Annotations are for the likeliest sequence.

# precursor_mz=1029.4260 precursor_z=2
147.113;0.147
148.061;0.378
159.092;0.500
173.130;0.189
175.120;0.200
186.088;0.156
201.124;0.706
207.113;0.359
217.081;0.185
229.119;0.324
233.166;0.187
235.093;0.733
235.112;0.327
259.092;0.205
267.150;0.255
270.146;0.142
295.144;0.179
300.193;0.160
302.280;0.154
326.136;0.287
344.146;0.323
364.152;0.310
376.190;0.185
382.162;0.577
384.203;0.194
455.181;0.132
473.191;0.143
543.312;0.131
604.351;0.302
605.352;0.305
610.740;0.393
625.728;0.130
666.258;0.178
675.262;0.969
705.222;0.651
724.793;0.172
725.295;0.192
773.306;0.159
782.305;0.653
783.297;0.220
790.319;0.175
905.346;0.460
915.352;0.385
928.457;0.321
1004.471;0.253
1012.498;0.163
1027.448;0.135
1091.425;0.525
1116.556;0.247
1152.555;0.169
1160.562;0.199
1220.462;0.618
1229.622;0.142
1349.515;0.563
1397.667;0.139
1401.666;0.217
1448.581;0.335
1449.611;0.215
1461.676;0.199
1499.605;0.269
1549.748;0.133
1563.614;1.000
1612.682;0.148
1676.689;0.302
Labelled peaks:
m/z 148.061: y1+
m/z 159.092: imm W
m/z 201.124: internal EV-CO
m/z 217.081: y2-H2O+
m/z 229.119: internal EV
m/z 235.093: y2+
m/z 259.092: internal EE
m/z 326.136: internal EVD-H2O
m/z 344.146: internal EVD
m/z 364.152: y3-H2O+
m/z 376.190: internal DIF
m/z 382.162: y3+
m/z 384.203: b3+
m/z 473.191: internal EEVD
m/z 610.740: b10++
m/z 666.258: b11-H2O++
m/z 675.262: b11++
m/z 724.793: b12++
m/z 725.295: b12++ 13C
m/z 773.306: b13-H2O++
m/z 782.305: b13++
m/z 790.319: b7+
m/z 905.346: b8+
m/z 1091.425: b9+
m/z 1220.462: b10+
m/z 1349.515: b11+
m/z 1448.581: b12+
m/z 1499.605: b13-CH4SO+
m/z 1563.614: b13+
m/z 1676.689: b14+
Candidate peptides: {"VFHSGM(ox)DDWEEVDIFSE": 0.99}
Molecular formula: C91H124N20O33S
Monoisotopic mass: 2056.8360 Da
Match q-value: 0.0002
Species: Ectocarpus siliculosus
Precursor neutral mass: 2056.837 Da
Residues whose order the peaks leave open: V1-H3, S4-D7

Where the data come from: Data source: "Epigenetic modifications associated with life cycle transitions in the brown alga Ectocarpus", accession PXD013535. The sample derives from Ectocarpus siliculosus. Sample conditions: strain: Ec32; material: histones from isolated nuclei; extract: acid-extracted histones, SDS-PAGE gel band, protease digest. The enzyme used for digestion was trypsin. Instrument used: Q Exactive HF-X. Fragmentation used: HCD.